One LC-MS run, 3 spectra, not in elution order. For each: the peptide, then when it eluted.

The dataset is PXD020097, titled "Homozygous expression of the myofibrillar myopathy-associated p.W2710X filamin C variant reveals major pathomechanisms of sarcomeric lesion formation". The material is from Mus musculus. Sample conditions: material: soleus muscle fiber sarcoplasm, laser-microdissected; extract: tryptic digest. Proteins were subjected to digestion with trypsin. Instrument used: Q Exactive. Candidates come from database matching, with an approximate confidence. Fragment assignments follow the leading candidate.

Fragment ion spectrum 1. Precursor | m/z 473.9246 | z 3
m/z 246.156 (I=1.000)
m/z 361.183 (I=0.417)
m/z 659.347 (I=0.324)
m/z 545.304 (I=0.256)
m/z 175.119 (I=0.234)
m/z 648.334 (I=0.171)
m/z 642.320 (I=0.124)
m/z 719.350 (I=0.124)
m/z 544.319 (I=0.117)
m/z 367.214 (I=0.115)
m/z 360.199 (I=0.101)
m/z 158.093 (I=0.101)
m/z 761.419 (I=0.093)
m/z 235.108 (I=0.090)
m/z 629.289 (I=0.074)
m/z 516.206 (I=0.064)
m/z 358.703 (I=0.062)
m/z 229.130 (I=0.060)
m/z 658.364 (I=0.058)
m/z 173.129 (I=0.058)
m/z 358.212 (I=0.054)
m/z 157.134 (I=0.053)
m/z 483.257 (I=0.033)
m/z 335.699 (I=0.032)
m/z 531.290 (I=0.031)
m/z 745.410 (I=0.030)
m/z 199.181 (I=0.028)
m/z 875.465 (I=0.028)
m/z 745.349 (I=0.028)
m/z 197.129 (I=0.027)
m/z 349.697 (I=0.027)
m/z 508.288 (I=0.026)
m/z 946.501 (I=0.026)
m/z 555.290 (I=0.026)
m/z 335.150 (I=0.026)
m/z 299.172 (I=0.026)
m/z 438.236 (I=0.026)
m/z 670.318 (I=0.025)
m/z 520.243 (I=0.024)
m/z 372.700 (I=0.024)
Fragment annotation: 246.156 [y2]; 361.183 [y3]; 659.347 [y6]; 545.304 [y5]; 175.119 [y1]; 648.334 [b5]; 642.320 [y6-NH3]; 158.093 [y1-NH3]; 761.419 [b6]; 229.130 [y2-NH3]; 875.465 [b7]; 946.501 [b8]; 299.172 [internal LNA]; 438.236 [b7++]; 520.243 [internal KDFE]; 372.700 [b6-NH3++]
Candidates: {"KKDFELNALN(deam)AR": "99%"}
Retention time: 38.3 min

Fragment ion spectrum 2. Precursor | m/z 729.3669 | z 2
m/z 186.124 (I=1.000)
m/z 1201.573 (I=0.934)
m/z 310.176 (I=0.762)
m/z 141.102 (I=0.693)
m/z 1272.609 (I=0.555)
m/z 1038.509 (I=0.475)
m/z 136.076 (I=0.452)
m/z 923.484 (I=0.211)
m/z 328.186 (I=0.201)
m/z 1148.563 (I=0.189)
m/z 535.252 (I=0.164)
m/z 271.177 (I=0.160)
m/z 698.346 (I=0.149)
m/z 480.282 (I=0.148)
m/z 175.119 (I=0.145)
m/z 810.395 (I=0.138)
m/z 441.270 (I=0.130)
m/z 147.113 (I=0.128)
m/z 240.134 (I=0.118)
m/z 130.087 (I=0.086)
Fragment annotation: 186.124 [b1]; 1201.573 [y10]; 310.176 [y2]; 1272.609 [y11]; 1038.509 [y9]; 136.076 [imm(Y)]; 923.484 [y8]; 1148.563 [b10]; 535.252 [b4]; 480.282 [y4]; 810.395 [y7]; 147.113 [y1]; 240.134 [b2-NH3]; 130.087 [y1-NH3]
Candidates: {"(cam)-KAYDLQSDAVYK": "85%"}
Retention time: 37.1 min

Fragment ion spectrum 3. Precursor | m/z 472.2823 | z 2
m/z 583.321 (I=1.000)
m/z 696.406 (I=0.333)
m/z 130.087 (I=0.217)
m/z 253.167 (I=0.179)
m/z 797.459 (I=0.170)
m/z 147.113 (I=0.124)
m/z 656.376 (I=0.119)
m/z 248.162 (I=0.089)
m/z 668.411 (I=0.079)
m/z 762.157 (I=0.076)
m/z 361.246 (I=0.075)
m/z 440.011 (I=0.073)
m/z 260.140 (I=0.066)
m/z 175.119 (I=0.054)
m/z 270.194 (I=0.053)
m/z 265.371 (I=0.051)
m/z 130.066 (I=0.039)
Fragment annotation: 583.321 [b5]; 696.406 [b6]; 130.087 [y1-NH3]; 253.167 [b2-NH3]; 797.459 [b7]; 147.113 [y1]; 248.162 [y2]; 668.411 [a6]; 361.246 [y3]; 270.194 [b2]
Candidates: {"LRPTDITK": "98%"}
Retention time: 26.0 min